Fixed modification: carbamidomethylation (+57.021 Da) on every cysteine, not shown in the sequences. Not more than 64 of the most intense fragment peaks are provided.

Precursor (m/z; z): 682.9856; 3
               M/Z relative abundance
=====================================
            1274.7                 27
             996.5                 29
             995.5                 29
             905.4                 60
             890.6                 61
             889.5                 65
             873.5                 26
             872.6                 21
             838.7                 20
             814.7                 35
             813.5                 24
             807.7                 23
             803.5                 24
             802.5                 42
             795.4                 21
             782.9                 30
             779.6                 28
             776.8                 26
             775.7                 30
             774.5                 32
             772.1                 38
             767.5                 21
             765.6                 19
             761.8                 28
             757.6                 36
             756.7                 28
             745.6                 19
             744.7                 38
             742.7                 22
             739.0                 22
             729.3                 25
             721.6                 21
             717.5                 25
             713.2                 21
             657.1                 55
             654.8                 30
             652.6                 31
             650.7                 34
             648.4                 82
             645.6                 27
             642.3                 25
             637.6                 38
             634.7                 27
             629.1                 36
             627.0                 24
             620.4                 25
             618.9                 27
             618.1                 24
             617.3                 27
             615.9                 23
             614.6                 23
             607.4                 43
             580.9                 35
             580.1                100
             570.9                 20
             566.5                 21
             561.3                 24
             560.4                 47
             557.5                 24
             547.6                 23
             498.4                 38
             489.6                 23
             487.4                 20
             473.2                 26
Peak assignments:
y5	560.4
y7	774.5
y8	889.5
y13++	802.5
b5	607.4
b6	767.5
b8	995.5
b8++	498.4
b9++	580.1
b10++	637.6
b12++	744.7
b9-H2O++	570.9
Possible sequences: {"[Formyl]-ATKDYCNNYDLTSLNVK": 0.70, "AT[Formyl]KDYCNNYDLTSLNVK": 0.05}
Too few site-determining ions to place the modification firmly.
Observed mass: 2045.935 Da

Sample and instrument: Organisms in this study: Mus musculus and Rattus norvegicus. Conditions of this sample: material: brain membrane fraction; treatment: affinity purification with anti-RTN4R; method: Orbitrap Elite, CID top10. Protein cleavage by trypsin. Fragment masses are of low resolution, good to about 0.5 m/z.